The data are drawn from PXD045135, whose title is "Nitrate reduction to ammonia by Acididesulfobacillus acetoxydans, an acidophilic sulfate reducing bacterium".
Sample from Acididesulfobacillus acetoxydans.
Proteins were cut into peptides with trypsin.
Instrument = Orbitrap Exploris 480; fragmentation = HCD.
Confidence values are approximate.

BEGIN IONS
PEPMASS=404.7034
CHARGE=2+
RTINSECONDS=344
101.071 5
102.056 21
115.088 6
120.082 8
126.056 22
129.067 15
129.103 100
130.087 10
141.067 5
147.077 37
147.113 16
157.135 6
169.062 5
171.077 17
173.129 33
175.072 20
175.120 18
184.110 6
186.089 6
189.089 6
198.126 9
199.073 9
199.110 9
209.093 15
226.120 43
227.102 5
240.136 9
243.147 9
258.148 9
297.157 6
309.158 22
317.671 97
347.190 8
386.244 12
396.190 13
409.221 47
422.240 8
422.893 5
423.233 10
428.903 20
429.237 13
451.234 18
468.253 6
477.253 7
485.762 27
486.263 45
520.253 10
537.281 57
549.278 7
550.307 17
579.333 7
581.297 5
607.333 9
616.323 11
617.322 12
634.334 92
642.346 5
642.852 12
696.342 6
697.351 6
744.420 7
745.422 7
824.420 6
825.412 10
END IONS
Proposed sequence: SSPQYAR
Confidence: 90%
Modifications: none; Calculated mass: 807.3875 Da; Precursor error: +5.8 ppm; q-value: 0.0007; Protein match: Tetratricopeptide repeat (DEACI_0240, A0A8S0WKU4); Order not fixed by the main ion series: Y5-A6
Fragment matches: 101.071: Imm-Q; 147.077: a2; 175.072: b2; 175.120: y1; 309.158: y5-NH3²⁺; 317.671: y5²⁺; 396.190: precursor-NH3²⁺; 409.221: y3; 520.253: y4-NH3; 537.281: y4; 634.334: y5